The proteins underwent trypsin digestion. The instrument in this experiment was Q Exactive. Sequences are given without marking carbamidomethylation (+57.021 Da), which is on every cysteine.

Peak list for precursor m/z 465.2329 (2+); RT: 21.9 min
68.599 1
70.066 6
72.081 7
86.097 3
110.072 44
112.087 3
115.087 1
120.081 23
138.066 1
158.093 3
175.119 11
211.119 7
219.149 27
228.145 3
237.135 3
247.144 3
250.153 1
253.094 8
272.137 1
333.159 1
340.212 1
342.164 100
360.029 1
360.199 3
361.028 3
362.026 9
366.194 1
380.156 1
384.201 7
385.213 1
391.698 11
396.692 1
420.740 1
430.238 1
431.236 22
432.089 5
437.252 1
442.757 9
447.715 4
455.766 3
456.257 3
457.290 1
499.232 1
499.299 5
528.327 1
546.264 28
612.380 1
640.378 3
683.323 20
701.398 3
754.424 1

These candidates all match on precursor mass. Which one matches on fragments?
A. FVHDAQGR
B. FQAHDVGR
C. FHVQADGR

FVHDAQGR, listed as A. The b and y ions that match come to 10 for A, 2 for B and 4 for C.

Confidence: 99%
Interpreted peaks: {"y6(2+)": 342.164, "imm H": 110.072, "y5": 546.264, "a2": 219.149, "imm F": 120.081, "y4": 431.236, "y6": 683.323, "y1": 175.119, "y7(2+)": 391.698, "int HD": 253.094, "imm V": 72.081, "b3": 384.201, "y1-NH3": 158.093, "imm R-NH3": 112.087, "y3": 360.199, "int VH": 237.135, "b2": 247.144, "y6-H2O(2+)": 333.159, "b4": 499.232, "b3-H2O": 366.194}